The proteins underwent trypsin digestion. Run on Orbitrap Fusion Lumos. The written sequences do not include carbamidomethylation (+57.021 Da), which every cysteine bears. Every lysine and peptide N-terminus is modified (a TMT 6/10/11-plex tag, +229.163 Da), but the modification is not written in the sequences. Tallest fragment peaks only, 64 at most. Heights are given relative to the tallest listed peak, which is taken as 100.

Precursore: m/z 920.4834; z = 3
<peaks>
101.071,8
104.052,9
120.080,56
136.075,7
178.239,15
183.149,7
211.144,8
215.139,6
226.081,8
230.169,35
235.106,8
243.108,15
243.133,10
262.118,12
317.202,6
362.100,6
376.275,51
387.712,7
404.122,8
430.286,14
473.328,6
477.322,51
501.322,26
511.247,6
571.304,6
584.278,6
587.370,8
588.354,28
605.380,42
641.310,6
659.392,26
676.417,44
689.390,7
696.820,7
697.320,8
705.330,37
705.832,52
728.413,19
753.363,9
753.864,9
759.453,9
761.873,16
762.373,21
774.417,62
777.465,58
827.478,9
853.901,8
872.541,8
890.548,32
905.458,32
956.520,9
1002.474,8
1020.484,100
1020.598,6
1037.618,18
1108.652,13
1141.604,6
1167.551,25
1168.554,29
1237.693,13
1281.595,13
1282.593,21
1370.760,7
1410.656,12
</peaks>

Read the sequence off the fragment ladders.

The neutral mass calculated from the precursor m/z 920.4834 and charge 3+ is 2758.428 Da.

Reading from the C-terminal end, the y series starts at water plus a proton (19.018):
y1 376.275: +357.257 = K(+229.16)
y2 477.322: +101.047 = T
y3 605.380: +128.058 = Q
y4 676.417: +71.037 = A
y5 777.465: +101.048 = T
y6 890.548: +113.083 = L/I
y7 1037.618: +147.070 = F
y8 1108.652: +71.034 = A
y9 1237.693: +129.041 = E
The gap from the last y ion to the whole peptide (MH+) is 1521.74, which corresponds to an open gap

The b series goes from the N-terminus, and its starting value is a proton (1.007):
b1 317.202: +316.195 = S with the terminal +229.16
b2 430.286: +113.084 = L/I
b3 501.322: +71.036 = A
b4 588.354: +87.032 = S
b5 659.392: +71.038 = A
b6 774.417: +115.025 = D
b7 905.458: +131.041 = M
b8 1020.484: +115.026 = D
b9 1167.551: +147.067 = F
b10 1281.595: +114.044 = N

Given the precursor mass, the b ion at 1281.595 and the y ion at 1237.693 break bonds that are 241.15 apart: possibly L/I + Q (order not shown)

Sequence with mass gaps: SLASADMDFN<241.15>EAFLTAQTK. I and L are not distinguished.

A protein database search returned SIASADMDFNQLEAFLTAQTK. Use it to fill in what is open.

The gap of 241.15 is QL, calculated 241.143.
Its calculated mass is 2758.425 Da, and the precursor gives 2758.428.

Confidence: high, 99%
Ion assignments: imm(Q) (101.071), imm(M) (104.052), imm(F) (120.080), int(LT) (215.139), tag ion (230.169), int(NQ) (243.108), int(LE) (243.133), int(FN) (262.118), b1 (317.202), int(DMD) (362.100), y1 (376.275), b2 (430.286), a3 (473.328), y2 (477.322), b3 (501.322), y3-H2O (587.370), b4 (588.354), y3 (605.380), b5 (659.392), y4 (676.417), y5-H2O (759.453), b6 (774.417), y5 (777.465), y6-H2O (872.541), y6 (890.548), b7 (905.458), b8-H2O (1002.474), b8 (1020.484), y7-NH3 (1020.598), y7 (1037.618), y8 (1108.652), b9 (1167.551), b9 M+1 (1168.554), y9 (1237.693), b10 (1281.595)